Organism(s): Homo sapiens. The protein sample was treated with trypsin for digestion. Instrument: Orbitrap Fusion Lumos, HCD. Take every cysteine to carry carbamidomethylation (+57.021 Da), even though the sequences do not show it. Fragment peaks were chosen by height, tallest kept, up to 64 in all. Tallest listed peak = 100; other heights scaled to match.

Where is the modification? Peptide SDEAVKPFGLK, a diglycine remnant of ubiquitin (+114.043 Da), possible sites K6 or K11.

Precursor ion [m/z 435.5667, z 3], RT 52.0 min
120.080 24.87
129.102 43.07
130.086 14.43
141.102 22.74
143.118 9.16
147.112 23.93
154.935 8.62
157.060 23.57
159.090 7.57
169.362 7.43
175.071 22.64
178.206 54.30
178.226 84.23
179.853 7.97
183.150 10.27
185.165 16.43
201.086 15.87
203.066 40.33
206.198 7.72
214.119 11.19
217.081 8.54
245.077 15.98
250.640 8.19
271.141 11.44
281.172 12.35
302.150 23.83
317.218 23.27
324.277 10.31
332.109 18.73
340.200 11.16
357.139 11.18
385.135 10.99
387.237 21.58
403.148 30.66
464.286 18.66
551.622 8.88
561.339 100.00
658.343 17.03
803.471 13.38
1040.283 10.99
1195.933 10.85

Site assignment: K6 (SDEAVK[GG]PFGLK). Judged by y1 at 147.112, y3 at 317.218 and y5 at 561.339, the fit is to K6 and not to K11.

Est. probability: 99%
Annotated peaks: 120.080 = immonium F, 129.102 = y1-H2O, 130.086 = y1-NH3, 147.112 = y1, 175.071 = a2, 201.086 = internal EA, 203.066 = b2, 217.081 = internal DE-CO, 245.077 = internal DE, 281.172 = y5 2+, 302.150 = internal PFG, 317.218 = y3, 332.109 = b3, 340.200 = internal K[GG]P, 385.135 = b4-H2O, 403.148 = b4, 464.286 = y4, 561.339 = y5, 803.471 = y6